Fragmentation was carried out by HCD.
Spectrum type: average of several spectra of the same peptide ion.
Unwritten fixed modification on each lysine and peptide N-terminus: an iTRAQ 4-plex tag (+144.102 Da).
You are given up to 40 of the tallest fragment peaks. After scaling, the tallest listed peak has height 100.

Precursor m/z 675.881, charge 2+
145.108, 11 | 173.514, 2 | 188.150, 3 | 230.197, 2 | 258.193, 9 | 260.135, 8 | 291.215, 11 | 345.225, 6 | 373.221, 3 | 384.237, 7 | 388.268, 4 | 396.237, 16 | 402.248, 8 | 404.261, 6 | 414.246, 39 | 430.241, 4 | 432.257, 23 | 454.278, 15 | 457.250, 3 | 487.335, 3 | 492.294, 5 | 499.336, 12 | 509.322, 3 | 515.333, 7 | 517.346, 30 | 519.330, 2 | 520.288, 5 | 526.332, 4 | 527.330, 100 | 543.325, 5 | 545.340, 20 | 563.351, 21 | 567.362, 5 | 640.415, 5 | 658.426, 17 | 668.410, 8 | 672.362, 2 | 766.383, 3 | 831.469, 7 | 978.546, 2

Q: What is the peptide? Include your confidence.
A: DIFYTIYK (confidence 99%)

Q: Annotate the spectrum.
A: {"whole tag": 145.108, "b1": 260.135, "y1": 291.215, "a2": 345.225, "b2": 373.221, "y2": 454.278, "a3": 492.294, "b3": 520.288, "y3": 567.362, "y4": 668.410, "b5-18": 766.383, "y5": 831.469, "y6": 978.546}